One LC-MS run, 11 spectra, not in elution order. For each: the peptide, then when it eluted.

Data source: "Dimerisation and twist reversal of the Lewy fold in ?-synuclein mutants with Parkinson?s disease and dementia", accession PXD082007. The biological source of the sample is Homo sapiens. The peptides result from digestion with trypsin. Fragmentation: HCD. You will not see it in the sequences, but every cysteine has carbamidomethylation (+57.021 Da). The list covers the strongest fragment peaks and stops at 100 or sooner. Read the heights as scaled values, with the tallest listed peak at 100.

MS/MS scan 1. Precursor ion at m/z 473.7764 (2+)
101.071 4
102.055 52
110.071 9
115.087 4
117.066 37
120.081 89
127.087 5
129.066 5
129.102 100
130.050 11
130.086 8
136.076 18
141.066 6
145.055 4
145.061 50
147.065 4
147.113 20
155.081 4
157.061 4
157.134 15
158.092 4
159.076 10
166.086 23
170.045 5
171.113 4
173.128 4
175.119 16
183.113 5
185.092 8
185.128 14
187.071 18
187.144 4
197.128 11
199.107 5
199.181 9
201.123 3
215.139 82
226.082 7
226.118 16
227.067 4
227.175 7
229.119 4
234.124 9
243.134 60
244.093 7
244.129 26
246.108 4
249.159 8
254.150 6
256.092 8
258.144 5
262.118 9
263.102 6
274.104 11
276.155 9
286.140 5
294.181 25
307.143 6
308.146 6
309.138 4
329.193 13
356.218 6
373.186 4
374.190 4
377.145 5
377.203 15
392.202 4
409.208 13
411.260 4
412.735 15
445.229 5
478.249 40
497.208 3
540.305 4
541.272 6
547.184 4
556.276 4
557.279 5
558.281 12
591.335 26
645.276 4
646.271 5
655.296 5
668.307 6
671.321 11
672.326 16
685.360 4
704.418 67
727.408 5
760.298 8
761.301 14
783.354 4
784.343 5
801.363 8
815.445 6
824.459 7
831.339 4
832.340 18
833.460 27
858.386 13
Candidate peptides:
#1 LEIITTEK (very strong, 99%)
Peak assignments: imm. E at 102.055; y1-H2O at 129.102; y1-NH3 at 130.086; y1 at 147.113; a2 at 215.139; b2 at 243.134; y2-H2O at 258.144; y2 at 276.155; b3 at 356.218; y3 at 377.203; internal ITTE at 445.229; y4 at 478.249; y5 at 591.335; y6 at 704.418; y7-H2O at 815.445; y7 at 833.460
RT: 67.1 min

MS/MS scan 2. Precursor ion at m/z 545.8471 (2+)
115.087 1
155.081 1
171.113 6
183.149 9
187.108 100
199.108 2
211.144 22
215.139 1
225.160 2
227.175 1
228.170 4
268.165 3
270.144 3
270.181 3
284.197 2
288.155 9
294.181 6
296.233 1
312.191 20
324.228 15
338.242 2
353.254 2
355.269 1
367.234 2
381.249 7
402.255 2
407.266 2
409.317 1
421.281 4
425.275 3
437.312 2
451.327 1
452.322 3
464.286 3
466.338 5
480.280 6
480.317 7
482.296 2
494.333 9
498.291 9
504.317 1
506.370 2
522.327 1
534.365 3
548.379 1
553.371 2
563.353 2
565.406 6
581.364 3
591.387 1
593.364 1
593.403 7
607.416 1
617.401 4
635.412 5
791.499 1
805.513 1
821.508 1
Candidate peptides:
#1 LGVPLLPLTPA (very strong, 99%)
Peak assignments: b2 at 171.113; internal PL-CO at 183.149; y2 at 187.108; internal TP at 199.108; internal PL at 211.144; internal LT at 215.139; internal LL at 227.175; y3-H2O at 270.144; b3 at 270.181; y3 at 288.155; internal PLT-H2O at 294.181; internal PLT at 312.191; internal PLL at 324.228; b4 at 367.234; internal PLLP at 421.281; internal LPLT at 425.275; internal LLPL at 437.312; a5 at 452.322; y5-H2O at 480.280; b5 at 480.317; y5 at 498.291; internal PLLPL at 534.365; a6 at 565.406; y6-H2O at 593.364; b6 at 593.403; internal PLLPLT at 635.412; y8 at 821.508
RT: 149.0 min

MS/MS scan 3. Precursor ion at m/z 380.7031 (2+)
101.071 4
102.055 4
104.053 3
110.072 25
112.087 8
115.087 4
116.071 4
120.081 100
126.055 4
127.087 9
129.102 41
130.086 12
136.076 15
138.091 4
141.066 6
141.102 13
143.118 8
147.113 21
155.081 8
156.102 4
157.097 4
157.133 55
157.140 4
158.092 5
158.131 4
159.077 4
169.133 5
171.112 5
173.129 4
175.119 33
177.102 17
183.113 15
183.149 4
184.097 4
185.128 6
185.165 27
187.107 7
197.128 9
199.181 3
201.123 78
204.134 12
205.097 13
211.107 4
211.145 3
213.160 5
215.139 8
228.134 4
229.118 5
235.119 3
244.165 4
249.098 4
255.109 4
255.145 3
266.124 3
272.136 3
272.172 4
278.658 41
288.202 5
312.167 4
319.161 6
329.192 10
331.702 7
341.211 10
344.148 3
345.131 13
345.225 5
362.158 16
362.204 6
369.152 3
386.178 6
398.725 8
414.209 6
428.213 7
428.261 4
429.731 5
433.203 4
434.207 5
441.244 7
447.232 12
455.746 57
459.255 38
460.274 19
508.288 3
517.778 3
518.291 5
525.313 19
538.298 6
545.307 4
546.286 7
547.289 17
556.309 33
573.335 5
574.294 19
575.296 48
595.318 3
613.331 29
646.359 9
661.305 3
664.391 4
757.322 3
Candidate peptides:
#1 FGPPGTGK (very strong, 99%)
Peak assignments: imm. F at 120.081; y1-H2O at 129.102; y1-NH3 at 130.086; y1 at 147.113; a2 at 177.102; y2-NH3 at 187.107; y2 at 204.134; b2 at 205.097; y6^2+ at 278.658; y4 at 362.204; y5-H2O at 441.244; y5 at 459.255; y6-H2O at 538.298; y6 at 556.309; y7-H2O at 595.318; y7 at 613.331
RT: 27.4 min

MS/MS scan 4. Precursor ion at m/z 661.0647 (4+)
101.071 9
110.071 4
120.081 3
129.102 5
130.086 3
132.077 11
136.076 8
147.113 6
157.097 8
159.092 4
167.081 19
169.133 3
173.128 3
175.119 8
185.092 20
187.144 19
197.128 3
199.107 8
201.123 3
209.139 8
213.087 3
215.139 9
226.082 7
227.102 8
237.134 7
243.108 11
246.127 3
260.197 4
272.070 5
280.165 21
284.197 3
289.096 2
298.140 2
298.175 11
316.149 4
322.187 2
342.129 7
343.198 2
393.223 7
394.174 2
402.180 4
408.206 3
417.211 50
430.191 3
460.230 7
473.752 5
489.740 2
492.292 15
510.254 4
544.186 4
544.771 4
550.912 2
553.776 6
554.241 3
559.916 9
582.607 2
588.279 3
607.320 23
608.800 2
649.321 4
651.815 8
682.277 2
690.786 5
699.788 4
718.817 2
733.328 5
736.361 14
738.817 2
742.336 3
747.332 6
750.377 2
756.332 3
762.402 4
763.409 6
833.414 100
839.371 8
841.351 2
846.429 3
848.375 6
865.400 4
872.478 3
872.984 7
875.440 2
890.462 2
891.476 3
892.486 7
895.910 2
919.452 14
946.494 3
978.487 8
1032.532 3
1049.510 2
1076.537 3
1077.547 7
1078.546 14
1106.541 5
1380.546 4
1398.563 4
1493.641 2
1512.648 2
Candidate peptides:
#1 PSLPDTDDHKTDNTGTLPEDVAFR (very strong, 99%)
Peak assignments: imm. H at 110.071; imm. F at 120.081; a2 at 157.097; b2-H2O at 167.081; internal SL-CO at 173.128; y1 at 175.119; b2 at 185.092; internal TL-CO at 187.144; internal TL-H2O at 197.128; internal PE-CO at 199.107; internal SL at 201.123; internal PD at 213.087; internal TL at 215.139; internal PE at 227.102; b3-H2O at 280.165; b3 at 298.175; y2 at 322.187; internal PED at 342.129; y3 at 393.223; y7-H2O^2+ at 408.206; y7^2+ at 417.211; y8^2+ at 473.752; y4 at 492.292; b5 at 510.254; internal PDTDD at 544.186; y5 at 607.320; y12-NH3^2+ at 651.815; b13^2+ at 718.817; y6 at 736.361; y7 at 833.414; b16-H2O^2+ at 839.371; b8 at 841.351; b16^2+ at 848.375; b17-H2O^2+ at 895.910; y8 at 946.494
RT: 113.3 min

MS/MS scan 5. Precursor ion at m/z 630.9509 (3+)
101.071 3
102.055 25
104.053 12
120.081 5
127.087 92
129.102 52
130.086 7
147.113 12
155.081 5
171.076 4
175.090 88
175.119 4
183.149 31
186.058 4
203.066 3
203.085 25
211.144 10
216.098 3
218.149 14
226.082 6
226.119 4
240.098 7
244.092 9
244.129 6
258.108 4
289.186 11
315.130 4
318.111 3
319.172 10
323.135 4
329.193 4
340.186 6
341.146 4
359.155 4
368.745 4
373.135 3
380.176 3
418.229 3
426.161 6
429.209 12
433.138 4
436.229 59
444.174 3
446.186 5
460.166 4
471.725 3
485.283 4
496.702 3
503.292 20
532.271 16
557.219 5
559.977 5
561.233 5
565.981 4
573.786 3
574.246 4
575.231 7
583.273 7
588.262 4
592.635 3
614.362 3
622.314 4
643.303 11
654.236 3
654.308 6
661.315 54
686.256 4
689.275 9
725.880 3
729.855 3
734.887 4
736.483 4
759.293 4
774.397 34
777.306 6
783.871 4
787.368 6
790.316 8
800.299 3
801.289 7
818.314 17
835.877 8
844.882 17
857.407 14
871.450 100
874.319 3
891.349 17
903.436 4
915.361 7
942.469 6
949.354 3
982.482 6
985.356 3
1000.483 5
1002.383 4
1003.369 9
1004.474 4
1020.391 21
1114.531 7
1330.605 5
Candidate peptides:
#1 AMDDKSENEPIENEAAK (very strong, 99%)
Peak assignments: imm. E at 102.055; imm. M at 104.053; y1-H2O at 129.102; y1-NH3 at 130.086; y1 at 147.113; a2 at 175.090; internal PI-CO at 183.149; b2 at 203.085; internal PI at 211.144; internal EN-CO at 216.098; y2 at 218.149; internal EN-H2O at 226.082; internal EN at 244.092; internal DK at 244.129; y3 at 289.186; internal NEA at 315.130; b3 at 318.111; internal NEP-H2O at 323.135; internal EPI at 340.186; internal NEP at 341.146; internal DDK at 359.155; internal ENE at 373.135; y4 at 418.229; b4 at 433.138; y8^2+ at 436.229; internal ENEA at 444.174; internal DDKS at 446.186; internal SENE at 460.166; y5 at 532.271; b5 at 561.233; internal PIENE at 583.273; y6-H2O at 643.303; internal PIENEA at 654.308; y6 at 661.315; y13^2+ at 729.855; b7-H2O at 759.293; y7 at 774.397; b7 at 777.306; y14^2+ at 787.368; y15-H2O^2+ at 835.877; y15^2+ at 844.882; y8 at 871.450; b8-NH3 at 874.319; b8 at 891.349; y9-H2O at 982.482; y9 at 1000.483; b9-H2O at 1002.383; b9-NH3 at 1003.369; b9 at 1020.391; y10 at 1114.531; y12 at 1330.605
RT: 31.7 min

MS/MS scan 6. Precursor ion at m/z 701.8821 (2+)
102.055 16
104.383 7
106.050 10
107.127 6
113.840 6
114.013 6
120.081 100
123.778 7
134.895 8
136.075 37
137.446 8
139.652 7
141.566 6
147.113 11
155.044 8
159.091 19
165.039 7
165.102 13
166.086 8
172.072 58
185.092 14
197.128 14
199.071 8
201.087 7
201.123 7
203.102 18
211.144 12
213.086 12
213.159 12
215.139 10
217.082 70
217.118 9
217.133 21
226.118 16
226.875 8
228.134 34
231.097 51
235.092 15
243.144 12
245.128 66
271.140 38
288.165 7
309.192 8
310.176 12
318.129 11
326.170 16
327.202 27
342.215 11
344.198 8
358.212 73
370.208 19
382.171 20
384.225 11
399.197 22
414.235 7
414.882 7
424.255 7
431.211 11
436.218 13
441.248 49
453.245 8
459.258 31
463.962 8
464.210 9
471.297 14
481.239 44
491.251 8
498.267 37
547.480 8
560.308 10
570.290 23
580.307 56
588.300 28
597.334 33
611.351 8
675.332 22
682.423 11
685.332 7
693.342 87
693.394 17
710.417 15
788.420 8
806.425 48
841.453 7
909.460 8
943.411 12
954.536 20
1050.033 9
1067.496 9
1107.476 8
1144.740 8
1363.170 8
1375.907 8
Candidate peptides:
#1 GNVQVVIPFLTES (very strong, 99%)
Peak assignments: imm. E at 102.055; y1 at 106.050; imm. F at 120.081; b2-NH3 at 155.044; b2 at 172.072; internal LT-H2O at 197.128; internal TE-CO at 203.102; internal IP at 211.144; internal TE-H2O at 213.086; internal VI at 213.159; internal LT at 215.139; y2-H2O at 217.082; internal PF-CO at 217.133; internal VQ at 228.134; internal TE at 231.097; y2 at 235.092; a3 at 243.144; internal PF at 245.128; b3 at 271.140; y3-H2O at 318.129; internal VQV at 327.202; internal IPF at 358.212; b4-NH3 at 382.171; b4 at 399.197; y4-H2O at 431.211; internal PFLT at 459.258; internal IPFL at 471.297; b5-NH3 at 481.239; internal FLTE at 491.251; b5 at 498.267; b6-NH3 at 580.307; internal PFLTE at 588.300; b6 at 597.334; y6-H2O at 675.332; a7 at 682.423; y6 at 693.342; b7-NH3 at 693.394; b7 at 710.417; y7-H2O at 788.420; y7 at 806.425; b9 at 954.536
RT: 148.8 min

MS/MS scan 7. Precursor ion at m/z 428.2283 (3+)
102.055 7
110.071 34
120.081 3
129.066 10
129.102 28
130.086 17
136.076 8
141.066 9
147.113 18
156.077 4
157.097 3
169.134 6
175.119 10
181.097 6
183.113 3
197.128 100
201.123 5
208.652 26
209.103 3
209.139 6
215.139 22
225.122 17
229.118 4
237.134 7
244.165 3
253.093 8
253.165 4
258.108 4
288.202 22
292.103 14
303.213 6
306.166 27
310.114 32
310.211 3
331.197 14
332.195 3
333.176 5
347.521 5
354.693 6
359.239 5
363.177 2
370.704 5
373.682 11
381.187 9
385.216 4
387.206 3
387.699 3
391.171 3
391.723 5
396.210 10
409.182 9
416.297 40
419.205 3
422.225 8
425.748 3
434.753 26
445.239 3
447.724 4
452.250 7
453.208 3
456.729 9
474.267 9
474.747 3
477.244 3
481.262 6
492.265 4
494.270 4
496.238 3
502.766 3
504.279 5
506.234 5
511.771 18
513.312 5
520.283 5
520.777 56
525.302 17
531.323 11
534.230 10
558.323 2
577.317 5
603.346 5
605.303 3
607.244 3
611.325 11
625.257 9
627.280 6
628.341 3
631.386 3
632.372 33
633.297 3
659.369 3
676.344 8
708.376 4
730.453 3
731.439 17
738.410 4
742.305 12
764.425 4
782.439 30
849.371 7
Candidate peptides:
#1 ELGDHVTN[+0.9840]LRK (very strong, 99%)
Peak assignments: a1 at 102.055; imm. H at 110.071; y1-H2O at 129.102; y1-NH3 at 130.086; y1 at 147.113; y3^2+ at 208.652; a2 at 215.139; b2-H2O at 225.122; y2 at 303.213; internal GDH at 310.114; y9^3+ at 347.521; y10^3+ at 385.216; internal GDHV at 409.182; y3 at 416.297; precursor-H2O^3+ at 422.225; y7-H2O^2+ at 425.748; y7^2+ at 434.753; internal DHVT at 453.208; y8^2+ at 492.265; y9-H2O^2+ at 511.771; y4-H2O at 513.312; y9^2+ at 520.777; y4 at 531.323; b5-H2O at 534.230; y10^2+ at 577.317; y5 at 632.372; b6-H2O at 633.297; y6 at 731.439; b8-H2O at 849.371
RT: 38.6 min

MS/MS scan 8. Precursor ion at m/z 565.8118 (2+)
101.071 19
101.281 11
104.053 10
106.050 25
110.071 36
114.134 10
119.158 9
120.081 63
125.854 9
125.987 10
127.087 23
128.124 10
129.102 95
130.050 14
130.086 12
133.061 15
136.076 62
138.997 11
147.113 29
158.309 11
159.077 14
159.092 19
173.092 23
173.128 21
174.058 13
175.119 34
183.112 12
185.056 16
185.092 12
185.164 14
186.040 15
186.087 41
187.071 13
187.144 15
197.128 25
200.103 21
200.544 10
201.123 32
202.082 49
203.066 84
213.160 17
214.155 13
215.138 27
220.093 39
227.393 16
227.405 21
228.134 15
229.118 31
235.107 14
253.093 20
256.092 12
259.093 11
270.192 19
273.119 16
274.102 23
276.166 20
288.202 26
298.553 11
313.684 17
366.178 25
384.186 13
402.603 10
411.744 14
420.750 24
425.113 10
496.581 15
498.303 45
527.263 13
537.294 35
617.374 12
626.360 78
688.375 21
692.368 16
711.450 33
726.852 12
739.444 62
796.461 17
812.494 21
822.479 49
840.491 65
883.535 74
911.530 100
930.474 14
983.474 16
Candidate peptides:
#1 LRLDQLTANS (very strong, 99%)
Peak assignments: imm. Q at 101.071; y1 at 106.050; y2-H2O at 202.082; y2-NH3 at 203.066; y2 at 220.093; b2 at 270.192; y3-H2O at 273.119; y3-NH3 at 274.102; b5^2+ at 313.684; b7-H2O^2+ at 411.744; b7^2+ at 420.750; b4 at 498.303; b5 at 626.360; a6 at 711.450; b6 at 739.444; a7 at 812.494; b7-H2O at 822.479; b7 at 840.491; a8 at 883.535; b8 at 911.530
RT: 96.7 min

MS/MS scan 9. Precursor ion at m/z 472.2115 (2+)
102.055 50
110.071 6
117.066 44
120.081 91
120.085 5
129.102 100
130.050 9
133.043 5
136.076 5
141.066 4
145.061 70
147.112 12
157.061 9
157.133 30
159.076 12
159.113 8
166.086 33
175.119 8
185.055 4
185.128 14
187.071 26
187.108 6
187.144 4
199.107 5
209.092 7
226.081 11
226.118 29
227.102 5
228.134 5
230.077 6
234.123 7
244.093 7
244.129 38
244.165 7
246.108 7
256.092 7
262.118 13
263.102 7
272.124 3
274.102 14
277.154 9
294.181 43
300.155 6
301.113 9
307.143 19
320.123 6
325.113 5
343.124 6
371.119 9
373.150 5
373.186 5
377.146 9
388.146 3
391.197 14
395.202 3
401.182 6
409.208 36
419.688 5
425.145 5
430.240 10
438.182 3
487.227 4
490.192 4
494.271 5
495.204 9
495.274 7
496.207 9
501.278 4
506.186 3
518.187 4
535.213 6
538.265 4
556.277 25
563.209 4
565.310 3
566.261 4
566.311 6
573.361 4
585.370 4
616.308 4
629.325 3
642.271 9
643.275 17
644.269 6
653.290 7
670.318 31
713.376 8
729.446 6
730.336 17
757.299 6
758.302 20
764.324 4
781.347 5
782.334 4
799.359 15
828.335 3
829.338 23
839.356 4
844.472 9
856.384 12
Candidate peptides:
#1 SGENFDKF (very strong, 99%)
Peak assignments: imm. E at 102.055; a2 at 117.066; imm. F at 120.081; b2 at 145.061; y1 at 166.086; a3 at 246.108; b3-H2O at 256.092; b3 at 274.102; y2-NH3 at 277.154; y2 at 294.181; internal GEN at 301.113; b4-NH3 at 371.119; internal NFD at 377.146; b4 at 388.146; y3-H2O at 391.197; y3 at 409.208; y7-H2O^2+ at 419.688; internal ENFD at 506.186; b5-NH3 at 518.187; b5 at 535.213; y4-H2O at 538.265; y4 at 556.277; y5-NH3 at 653.290; y5 at 670.318; y6-H2O at 781.347; y6-NH3 at 782.334; y6 at 799.359; y7-NH3 at 839.356; y7 at 856.384
RT: 67.6 min

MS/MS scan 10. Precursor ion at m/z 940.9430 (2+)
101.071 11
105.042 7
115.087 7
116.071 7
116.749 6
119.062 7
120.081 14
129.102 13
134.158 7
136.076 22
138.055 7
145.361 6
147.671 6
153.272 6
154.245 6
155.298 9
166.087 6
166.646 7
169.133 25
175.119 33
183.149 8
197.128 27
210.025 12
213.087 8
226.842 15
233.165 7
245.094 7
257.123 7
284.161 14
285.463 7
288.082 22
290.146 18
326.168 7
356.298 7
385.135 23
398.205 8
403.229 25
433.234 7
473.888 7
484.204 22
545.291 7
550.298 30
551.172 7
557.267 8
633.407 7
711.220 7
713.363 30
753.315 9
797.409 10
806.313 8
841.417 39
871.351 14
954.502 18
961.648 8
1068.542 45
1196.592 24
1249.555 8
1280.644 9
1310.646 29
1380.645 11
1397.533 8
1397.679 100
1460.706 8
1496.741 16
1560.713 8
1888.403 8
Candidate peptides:
#1 GDDPVSNQNIQYFLDR (very strong, 99%)
Peak assignments: imm. Q at 101.071; imm. F at 120.081; imm. Y at 136.076; internal PV-CO at 169.133; y1 at 175.119; internal PV at 197.128; internal DP at 213.087; internal PVS at 284.161; b3 at 288.082; y2 at 290.146; b4 at 385.135; internal PVSN at 398.205; y3 at 403.229; b5 at 484.204; y4 at 550.298; y5 at 713.363; y13^2+ at 797.409; y6 at 841.417; y7 at 954.502; y8 at 1068.542; y10 at 1310.646; y11-NH3 at 1380.645; y11 at 1397.679; y12 at 1496.741
RT: 136.3 min

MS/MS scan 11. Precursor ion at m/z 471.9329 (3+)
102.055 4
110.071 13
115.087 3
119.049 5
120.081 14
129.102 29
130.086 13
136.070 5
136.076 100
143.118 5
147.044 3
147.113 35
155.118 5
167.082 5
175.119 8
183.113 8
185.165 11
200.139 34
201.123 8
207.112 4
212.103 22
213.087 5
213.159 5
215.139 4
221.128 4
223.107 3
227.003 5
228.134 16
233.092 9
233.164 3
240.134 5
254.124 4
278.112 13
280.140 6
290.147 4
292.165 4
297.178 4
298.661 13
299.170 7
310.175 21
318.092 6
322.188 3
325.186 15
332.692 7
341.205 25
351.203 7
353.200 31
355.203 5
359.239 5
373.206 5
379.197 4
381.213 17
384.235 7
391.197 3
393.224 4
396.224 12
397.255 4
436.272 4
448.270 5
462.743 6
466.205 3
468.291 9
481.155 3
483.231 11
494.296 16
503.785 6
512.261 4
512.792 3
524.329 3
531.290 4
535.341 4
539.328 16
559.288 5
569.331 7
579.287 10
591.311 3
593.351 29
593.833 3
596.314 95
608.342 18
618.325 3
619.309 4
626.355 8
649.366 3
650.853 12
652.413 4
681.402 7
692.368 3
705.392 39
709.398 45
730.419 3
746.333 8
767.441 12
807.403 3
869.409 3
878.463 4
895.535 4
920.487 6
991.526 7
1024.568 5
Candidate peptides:
#1 LNRPDLPNLAYK (very strong, 99%)
Peak assignments: y1-H2O at 129.102; y1-NH3 at 130.086; imm. Y at 136.076; y1 at 147.113; a2 at 200.139; internal PN at 212.103; internal PD at 213.087; b2 at 228.134; b5-NH3^2+ at 290.147; y2-H2O at 292.165; b5^2+ at 298.661; internal NLA at 299.170; y2 at 310.175; internal LPN at 325.186; y6^2+ at 353.200; b6^2+ at 355.203; y3 at 381.213; b3 at 384.235; y10^3+ at 396.224; internal NRPD at 483.231; y4 at 494.296; internal PNLAY at 559.288; b5-NH3 at 579.287; y5-NH3 at 591.311; y10^2+ at 593.833; b5 at 596.314; y5 at 608.342; y11^2+ at 650.853; a6 at 681.402; b6-NH3 at 692.368; y6 at 705.392; b6 at 709.398; b8 at 920.487
RT: 105.4 min